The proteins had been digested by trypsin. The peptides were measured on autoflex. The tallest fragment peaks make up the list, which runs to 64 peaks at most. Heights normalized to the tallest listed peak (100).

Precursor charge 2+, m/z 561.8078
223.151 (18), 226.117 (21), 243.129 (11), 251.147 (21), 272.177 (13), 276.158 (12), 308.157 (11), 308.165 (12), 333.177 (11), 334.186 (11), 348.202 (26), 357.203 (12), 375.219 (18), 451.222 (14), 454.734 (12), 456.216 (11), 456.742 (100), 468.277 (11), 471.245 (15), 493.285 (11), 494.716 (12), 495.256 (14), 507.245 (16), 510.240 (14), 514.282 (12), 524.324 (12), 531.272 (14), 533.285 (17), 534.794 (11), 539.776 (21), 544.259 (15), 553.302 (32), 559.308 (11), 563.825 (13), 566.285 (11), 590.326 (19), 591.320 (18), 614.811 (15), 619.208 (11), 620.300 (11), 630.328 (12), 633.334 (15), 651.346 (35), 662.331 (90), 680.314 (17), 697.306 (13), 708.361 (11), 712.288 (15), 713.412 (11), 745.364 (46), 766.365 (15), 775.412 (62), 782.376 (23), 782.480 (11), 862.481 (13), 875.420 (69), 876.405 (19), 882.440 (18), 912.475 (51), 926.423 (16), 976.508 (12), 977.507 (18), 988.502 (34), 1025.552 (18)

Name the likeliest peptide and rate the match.
PLHLEASLDK
Posterior probability: 0.99
Next best: -

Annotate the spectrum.
ion	m/z
b3	348.202
y3	375.219
y8²⁺	456.742
y5	533.285
prec-NH3²⁺	553.302
b5	590.326
y6	662.331
y7	775.412
y8	912.475
b9	976.508
y9	1025.552